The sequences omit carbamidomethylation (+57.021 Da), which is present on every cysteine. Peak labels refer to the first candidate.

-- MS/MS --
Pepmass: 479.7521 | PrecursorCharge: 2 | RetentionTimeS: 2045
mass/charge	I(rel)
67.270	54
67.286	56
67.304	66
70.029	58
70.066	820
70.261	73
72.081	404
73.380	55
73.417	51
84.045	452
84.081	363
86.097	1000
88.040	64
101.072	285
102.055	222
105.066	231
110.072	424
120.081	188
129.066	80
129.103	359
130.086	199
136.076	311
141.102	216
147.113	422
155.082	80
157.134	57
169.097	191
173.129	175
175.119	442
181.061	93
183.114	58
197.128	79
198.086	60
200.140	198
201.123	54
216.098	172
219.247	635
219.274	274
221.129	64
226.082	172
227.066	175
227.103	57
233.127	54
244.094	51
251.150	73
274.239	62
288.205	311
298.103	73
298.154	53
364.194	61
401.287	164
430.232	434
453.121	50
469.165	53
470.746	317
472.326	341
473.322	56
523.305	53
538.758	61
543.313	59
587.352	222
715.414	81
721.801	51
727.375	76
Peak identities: y1 175.119, y2 288.205, y3 401.287, y4 472.326, y5 587.352, y6 715.414, b2 244.094, b2-H2O 226.082, b2-NH3 227.066, b4-H2O 469.165, a1 101.072, a2 216.098, prec-H2O++ 470.746, Q-NH3 immonium 84.045, L/I immonium 86.097, D immonium 88.040
Suggested sequence: QDQDAIIR
Reliability: 99%
Modified residues: none; Error: +1.8 ppm; Bonds covered: 6 of 7; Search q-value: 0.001; Taxon: Drosophila melanogaster; Neutral mass: 957.490 Da; Order not fixed by the main ion series: Q1-D2

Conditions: Sample species: Drosophila melanogaster. Sample details: material: flight muscle. The enzyme used for digestion was trypsin. These are HCD spectra acquired on Q Exactive HF.